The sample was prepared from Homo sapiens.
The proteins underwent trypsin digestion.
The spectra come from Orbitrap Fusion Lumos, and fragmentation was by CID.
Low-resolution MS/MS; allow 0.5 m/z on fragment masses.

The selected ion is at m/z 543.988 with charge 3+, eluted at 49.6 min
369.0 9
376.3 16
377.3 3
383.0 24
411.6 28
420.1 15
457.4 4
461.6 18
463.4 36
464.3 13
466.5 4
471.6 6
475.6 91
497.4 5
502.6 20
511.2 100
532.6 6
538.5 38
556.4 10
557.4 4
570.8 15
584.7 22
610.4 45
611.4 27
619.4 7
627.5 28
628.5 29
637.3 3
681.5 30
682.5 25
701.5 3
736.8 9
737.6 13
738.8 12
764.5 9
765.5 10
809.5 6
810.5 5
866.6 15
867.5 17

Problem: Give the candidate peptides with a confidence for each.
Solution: (+229.16)-NLVAHGQAFSK(+229.16) (secure, 99%)

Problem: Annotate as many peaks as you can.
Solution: y1 (376.3) | y1 M+1 (377.3) | b5^2+ (383.0) | b6^2+ (411.6) | b2 (457.4) | y2 (463.4) | y2 M+1 (464.3) | b7^2+ (475.6) | b8^2+ (511.2) | b3 (556.4) | b3 M+1 (557.4) | b9^2+ (584.7) | y3 (610.4) | b4 (627.5) | y4 (681.5) | b5 (764.5) | y5 (809.5) | y6 (866.6)

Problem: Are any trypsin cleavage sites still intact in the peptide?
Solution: None.

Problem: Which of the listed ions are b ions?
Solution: b2, b3, b4, b5, b6, b7, b8 and b9.

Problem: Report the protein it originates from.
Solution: Armadillo repeat-containing protein 6 (ARMC6, Q6NXE6), residues 440 to 450.

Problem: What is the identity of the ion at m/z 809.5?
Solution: The identity of the m/z 809.5 peak is y5: the last 5 residues (QAFSK), charge 1+.